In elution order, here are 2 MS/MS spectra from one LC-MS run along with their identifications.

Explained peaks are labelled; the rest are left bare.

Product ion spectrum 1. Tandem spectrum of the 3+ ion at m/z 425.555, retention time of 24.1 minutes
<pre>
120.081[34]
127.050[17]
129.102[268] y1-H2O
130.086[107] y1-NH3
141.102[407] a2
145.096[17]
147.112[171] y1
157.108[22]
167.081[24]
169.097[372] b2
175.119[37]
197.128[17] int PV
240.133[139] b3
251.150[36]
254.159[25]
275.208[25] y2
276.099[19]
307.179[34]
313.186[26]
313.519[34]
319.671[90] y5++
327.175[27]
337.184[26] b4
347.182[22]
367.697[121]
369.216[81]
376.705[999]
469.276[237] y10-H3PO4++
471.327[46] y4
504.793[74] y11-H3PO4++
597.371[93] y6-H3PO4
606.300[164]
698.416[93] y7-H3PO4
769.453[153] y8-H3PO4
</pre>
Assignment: APAPAATGS[Phospho]PVKK - very likely
Formula: C53H92N15O19P
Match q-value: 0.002
Source protein: MYND-type zinc finger-containing chromatin reader ZMYND8 (ZMYND8, Q9ULU4)
Order not fixed by the main ion series: A1-P2, A5-G8, P10-V11

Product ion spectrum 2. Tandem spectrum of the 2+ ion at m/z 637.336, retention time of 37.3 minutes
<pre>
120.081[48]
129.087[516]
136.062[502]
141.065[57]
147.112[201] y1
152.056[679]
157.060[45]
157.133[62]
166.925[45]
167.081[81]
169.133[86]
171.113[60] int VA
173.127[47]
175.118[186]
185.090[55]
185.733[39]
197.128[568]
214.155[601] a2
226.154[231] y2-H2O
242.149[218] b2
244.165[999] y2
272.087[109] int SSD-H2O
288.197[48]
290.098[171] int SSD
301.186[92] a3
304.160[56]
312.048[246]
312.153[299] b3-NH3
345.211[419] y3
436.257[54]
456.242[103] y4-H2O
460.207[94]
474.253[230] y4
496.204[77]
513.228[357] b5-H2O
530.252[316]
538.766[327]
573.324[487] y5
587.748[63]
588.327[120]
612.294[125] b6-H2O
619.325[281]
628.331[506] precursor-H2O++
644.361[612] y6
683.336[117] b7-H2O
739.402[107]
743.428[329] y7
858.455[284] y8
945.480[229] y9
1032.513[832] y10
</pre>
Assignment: QLSSDVAVETPK - near certain
Formula: C54H92N14O21
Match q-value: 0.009
Source protein: BMP-2-inducible protein kinase (BMP2K, Q9NSY1)
Order not fixed by the main ion series: Q1-L2

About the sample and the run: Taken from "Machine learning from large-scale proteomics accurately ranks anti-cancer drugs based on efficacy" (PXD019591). The sample is from Homo sapiens. Experimental condition: material: cancer cell line. Peptides were produced with trypsin as the protease. Mass spectrometer used: Q Exactive Plus.